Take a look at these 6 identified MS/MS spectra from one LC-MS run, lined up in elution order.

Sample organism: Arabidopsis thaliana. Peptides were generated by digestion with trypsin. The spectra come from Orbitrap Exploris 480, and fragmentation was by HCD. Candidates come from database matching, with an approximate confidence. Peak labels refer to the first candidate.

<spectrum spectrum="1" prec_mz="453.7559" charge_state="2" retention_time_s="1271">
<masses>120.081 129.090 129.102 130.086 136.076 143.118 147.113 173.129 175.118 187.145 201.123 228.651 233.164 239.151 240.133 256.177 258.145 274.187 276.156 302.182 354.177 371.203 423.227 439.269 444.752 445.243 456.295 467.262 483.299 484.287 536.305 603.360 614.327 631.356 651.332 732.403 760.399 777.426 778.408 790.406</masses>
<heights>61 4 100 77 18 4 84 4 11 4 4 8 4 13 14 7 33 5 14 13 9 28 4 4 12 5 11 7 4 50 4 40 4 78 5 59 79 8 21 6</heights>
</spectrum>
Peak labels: 147.113: y1 +K, 276.156: y2 +E, 423.227: y3 +F, 536.305: y4 +L, 651.332: y5 +D, 256.177: b2 +VR, 371.203: b3 +D, 484.287: b4 +L, 631.356: b5 +F, 760.399: b6 +E, 129.102: y1-H2O, 130.086: y1-NH3, 258.145: y2-H2O, 790.406: y6-NH3, 239.151: b2-NH3, 354.177: b3-NH3, 467.262: b4-NH3, 614.327: b5-NH3, 456.295: a4, 603.360: a5, 732.403: a6, 444.752: parent-H2O(2+), 445.243: parent-NH3(2+), 120.081: Imm-F
Sequence: VRDLFEK
Reliability: 0.98

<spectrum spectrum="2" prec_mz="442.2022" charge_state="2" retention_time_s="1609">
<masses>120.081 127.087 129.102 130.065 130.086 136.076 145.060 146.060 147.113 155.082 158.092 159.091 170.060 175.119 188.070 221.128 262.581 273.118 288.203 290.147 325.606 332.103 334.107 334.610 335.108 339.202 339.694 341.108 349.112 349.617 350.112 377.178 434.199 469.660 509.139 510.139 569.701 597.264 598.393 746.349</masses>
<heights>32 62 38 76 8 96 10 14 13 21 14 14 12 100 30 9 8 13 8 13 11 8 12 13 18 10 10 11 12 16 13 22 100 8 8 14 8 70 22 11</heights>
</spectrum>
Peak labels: 175.119: y1 +R, 288.203: y2 +L, 334.107: b3 +M[Oxidation]GE, 158.092: y1-NH3, 120.081: Imm-F
Sequence: M[Oxidation]GEDFLR
Reliability: 0.90

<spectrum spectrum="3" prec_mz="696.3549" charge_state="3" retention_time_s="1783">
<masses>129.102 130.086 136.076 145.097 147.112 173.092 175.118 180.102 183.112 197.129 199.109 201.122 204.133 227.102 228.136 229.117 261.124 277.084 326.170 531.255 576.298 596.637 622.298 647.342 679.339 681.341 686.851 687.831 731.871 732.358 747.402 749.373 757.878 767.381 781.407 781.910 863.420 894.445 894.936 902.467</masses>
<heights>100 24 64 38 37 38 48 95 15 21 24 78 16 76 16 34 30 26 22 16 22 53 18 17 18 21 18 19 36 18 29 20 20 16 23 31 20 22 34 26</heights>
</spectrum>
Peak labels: 147.112: y1 +K, 576.298: y5, 681.341: y12(2+), 731.871: y13(2+) +T, 781.407: y14(2+) +V, 894.445: y16(2+) +PE, 596.637: y16(3+), 229.117: b2 +EV, 129.102: y1-H2O, 130.086: y1-NH3, 201.122: a2, 326.170: internal PEV, 781.910: y14(2+) 13C
Sequence: EVAPEVTTQAEEVKTEQAK
Reliability: 0.90

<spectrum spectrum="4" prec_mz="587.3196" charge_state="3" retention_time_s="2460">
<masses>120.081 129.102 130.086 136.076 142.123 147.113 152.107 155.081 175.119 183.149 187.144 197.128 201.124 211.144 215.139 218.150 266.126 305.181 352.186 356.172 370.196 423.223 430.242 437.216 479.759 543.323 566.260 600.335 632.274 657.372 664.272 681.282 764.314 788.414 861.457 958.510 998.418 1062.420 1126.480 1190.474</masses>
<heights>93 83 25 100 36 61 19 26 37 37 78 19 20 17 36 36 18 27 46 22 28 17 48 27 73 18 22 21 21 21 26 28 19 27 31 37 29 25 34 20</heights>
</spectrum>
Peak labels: 147.113: y1 +K, 543.323: y5, 600.335: y6 +G, 788.414: y8 +ST, 129.102: y1-H2O, 130.086: y1-NH3, 211.144: b2-NH3, 136.076: Imm-Y
Sequence: KVIPLEEYSTGPEGLK
Reliability: 0.90
Probable second peptide in the scan: ITPGFNLPASR/2 at m/z 586.82, with 175.119: y1, 215.139: b2, 430.242: y4, 657.372: y6, 861.457: y8, 958.510: y9

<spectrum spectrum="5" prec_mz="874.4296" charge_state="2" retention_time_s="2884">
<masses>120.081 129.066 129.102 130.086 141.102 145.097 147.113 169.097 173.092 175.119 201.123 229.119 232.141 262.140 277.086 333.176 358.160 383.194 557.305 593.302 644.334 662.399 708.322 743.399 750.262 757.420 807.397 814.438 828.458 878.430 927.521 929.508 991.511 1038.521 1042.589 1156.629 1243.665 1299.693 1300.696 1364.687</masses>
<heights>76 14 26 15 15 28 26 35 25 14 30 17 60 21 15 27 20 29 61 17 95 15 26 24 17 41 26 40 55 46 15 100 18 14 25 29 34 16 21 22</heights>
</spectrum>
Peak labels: 175.119: y1 +R, 232.141: y2 +G, 557.305: y5 +PLD, 644.334: y6 +S, 757.420: y7 +L, 828.458: y8 +A, 929.508: y9 +T, 1042.589: y10 +L, 1156.629: y11 +N, 1243.665: y12 +S, 229.119: b2 +DL, 358.160: b3 +E, 201.123: a2, 145.097: internal TA-CO, 173.092: internal TA, 277.086: internal EM[Oxidation], 383.194: internal PLDG
Sequence: DLEM[Oxidation]SNLTALSPLDGR
Reliability: 0.99

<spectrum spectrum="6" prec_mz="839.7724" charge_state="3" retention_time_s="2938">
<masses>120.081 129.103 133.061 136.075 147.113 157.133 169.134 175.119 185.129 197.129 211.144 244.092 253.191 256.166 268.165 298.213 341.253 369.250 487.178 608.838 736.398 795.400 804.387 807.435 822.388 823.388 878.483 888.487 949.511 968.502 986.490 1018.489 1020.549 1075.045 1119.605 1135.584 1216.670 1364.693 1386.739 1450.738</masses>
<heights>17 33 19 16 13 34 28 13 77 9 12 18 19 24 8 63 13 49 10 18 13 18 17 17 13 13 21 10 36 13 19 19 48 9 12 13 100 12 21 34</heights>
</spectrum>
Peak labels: 147.113: y1 +K, 736.398: y6, 807.435: y7 +A, 949.511: y9 +AA, 1020.549: y10 +A, 1216.670: y12 +PV, 608.838: y12(2+), 1450.738: y14 +SM[Oxidation], 1018.489: y20(2+), 185.129: b2 +LA, 298.213: b3 +L, 369.250: b4 +A, 968.502: b10, 129.103: y1-H2O, 1386.739: y14-CH4SO, 986.490: y20-CH4SO(2+), 157.133: a2, 341.253: a4, 169.134: internal PV-CO, 197.129: internal PV, 244.092: internal EN, 256.166: internal ALA, 268.165: internal PVA, 120.081: Imm-F
Sequence: LALALGDENAVSM[Oxidation]PVAAAANEAFKK
Reliability: 0.99